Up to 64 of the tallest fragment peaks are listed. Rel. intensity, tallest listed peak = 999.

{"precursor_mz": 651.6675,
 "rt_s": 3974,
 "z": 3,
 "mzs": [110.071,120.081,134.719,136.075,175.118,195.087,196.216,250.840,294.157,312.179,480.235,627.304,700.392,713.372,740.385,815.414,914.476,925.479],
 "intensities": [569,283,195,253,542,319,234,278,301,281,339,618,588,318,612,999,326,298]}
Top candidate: HGVWFLANNVDQFIHR
Probability: 99%
Runners-up: none in contention
Modifications: none
Chemical formula: C91H129N27O22
Calculated mass: 1951.9805 Da
Precursor error: +0.1 ppm
Cleavages seen: 11 of 15
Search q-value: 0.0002
Residues the ladder does not order: H1-G2, A7-N8, Q12-I14
Annotated peaks: H immonium at 110.07, F immonium at 120.08, y1 at 175.12, b2 at 195.09, b3 at 294.16, y2 at 312.18, b4 at 480.24, b5 at 627.30, y5 at 700.39, b6 at 740.39, y6 at 815.41, y7 at 914.48, b8 at 925.48

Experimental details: The sample analysed here came from Arabidopsis thaliana. Conditions of this sample: material: seedlings; time: 1 week old; genotype: wild type; treatment: GFP-Trap pull-down; extract: GFP-Trap immunoprecipitate, on-bead digest. Proteins were digested with trypsin. For these measurements the instrument was Orbitrap Eclipse and fragmentation was done by HCD.